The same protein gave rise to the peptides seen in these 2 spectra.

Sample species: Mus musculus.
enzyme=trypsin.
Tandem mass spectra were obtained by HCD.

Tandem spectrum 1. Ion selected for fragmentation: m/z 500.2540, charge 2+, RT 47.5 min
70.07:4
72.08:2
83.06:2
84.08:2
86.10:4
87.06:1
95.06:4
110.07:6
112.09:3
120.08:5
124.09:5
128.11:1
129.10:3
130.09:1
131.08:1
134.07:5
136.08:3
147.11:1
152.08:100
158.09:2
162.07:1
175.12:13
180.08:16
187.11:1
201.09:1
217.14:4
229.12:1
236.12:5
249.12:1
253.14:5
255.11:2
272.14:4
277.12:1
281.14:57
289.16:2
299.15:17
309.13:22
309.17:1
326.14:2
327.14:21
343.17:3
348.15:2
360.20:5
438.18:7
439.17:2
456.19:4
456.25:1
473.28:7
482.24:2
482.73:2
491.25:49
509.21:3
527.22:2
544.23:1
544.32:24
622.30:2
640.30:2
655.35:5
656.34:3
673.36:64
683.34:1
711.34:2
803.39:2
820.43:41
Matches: {"[Acetyl]-HFEALANR": "85%"}
Fragment annotation: Imm-L/I = 86.10, Imm-N = 87.06, Imm-H = 110.07, Imm-R-NH3 = 112.09, Imm-F = 120.08, a1 = 152.08, y1-NH3 = 158.09, y1 = 175.12, b1 = 180.08, internal-EA = 201.09, internal-FE-CO = 249.12, b4-H2O++ = 255.11, y2-NH3 = 272.14, internal-FE = 277.12, y2 = 289.16, a2 = 299.15, b2-H2O = 309.13, b2 = 327.14, y3-NH3 = 343.17, internal-FEA = 348.15, y3 = 360.20, b3-H2O = 438.18, b3 = 456.19, y4-NH3 = 456.25, y4 = 473.28, precursor-H2O++ = 491.25, b4-H2O = 509.21, b4 = 527.22, y5 = 544.32, b5-H2O = 622.30, b5 = 640.30, y6-H2O = 655.35, y6-NH3 = 656.34, y6 = 673.36, b6 = 711.34, y7 = 820.43

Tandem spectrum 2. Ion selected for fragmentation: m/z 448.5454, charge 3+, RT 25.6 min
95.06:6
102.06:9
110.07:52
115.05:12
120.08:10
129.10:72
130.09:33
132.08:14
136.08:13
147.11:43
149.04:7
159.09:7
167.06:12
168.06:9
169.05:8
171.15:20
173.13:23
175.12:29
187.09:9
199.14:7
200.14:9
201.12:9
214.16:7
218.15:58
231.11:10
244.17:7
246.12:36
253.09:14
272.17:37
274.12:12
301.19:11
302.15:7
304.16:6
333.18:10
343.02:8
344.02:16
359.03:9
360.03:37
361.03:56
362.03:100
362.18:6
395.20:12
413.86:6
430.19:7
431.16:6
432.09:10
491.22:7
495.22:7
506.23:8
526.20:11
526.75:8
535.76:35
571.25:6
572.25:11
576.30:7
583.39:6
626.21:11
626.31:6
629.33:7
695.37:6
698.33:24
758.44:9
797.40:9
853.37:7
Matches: {"SWHDIEKDN[Deamidated]AK": "99%"}
Fragment annotation: Imm-E = 102.06, Imm-H = 110.07, y1-H2O = 129.10, y1-NH3 = 130.09, y1 = 147.11, Imm-W = 159.09, y2-H2O = 200.14, y2-NH3 = 201.12, y2 = 218.15, a2 = 246.12, b2 = 274.12, y3 = 333.18, y4-H2O = 430.19, internal-HDIE = 495.22, b8++ = 506.23, b4 = 526.20, y9-H2O++ = 526.75, y9++ = 535.76, y5 = 576.30

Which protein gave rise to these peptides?
Protein transport protein Sec23A (Sec23a, Q01405).

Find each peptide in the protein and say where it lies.
SWHDIEKDNAK (312-322), HFEALANR (330-337).

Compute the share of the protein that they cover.
The protein has 765 residues and they cover 19 of them (2%).